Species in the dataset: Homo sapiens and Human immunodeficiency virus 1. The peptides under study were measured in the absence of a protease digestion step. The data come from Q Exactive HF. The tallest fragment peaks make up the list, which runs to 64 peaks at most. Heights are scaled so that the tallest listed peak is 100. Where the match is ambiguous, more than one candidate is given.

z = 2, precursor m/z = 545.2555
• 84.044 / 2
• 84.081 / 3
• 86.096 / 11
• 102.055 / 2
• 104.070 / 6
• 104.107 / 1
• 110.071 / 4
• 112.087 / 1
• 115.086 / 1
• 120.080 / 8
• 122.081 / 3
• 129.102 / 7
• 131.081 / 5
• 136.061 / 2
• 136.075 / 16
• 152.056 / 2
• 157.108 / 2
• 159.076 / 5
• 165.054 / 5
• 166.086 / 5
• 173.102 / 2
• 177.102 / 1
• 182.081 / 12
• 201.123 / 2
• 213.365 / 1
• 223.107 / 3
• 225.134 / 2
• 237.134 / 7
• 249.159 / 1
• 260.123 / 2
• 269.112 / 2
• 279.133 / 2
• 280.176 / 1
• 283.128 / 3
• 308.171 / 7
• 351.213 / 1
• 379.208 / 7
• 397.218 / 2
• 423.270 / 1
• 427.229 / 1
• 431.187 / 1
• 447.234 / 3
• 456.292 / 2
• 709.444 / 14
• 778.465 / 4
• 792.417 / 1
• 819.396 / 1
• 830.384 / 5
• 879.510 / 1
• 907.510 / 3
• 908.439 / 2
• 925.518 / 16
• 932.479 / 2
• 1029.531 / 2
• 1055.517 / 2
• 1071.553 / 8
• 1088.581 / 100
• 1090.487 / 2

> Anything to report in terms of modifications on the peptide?
No, nothing to report.

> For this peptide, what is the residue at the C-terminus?
That is tyrosine (Y).

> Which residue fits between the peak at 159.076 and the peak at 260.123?
That is a gap of 101.047, so it matches threonine (T) (residue mass 101.048).

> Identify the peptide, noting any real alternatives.
SATPRYMTY [probable]

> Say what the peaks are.
immonium Y (136.075), y1 (182.081), a2 (131.081), b2 (159.076), y6 (830.384), y2 (283.128), b3 (260.123), immonium R-NH3 (112.087)

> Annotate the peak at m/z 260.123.
The ion at m/z 260.123 is b3, corresponding to the first 3 residues (SAT), charge 1+.

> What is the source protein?
26S proteasome regulatory subunit 7 (PSMC2, P35998, Homo sapiens), residues 424 to 432.

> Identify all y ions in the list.
y1, y2 and y6.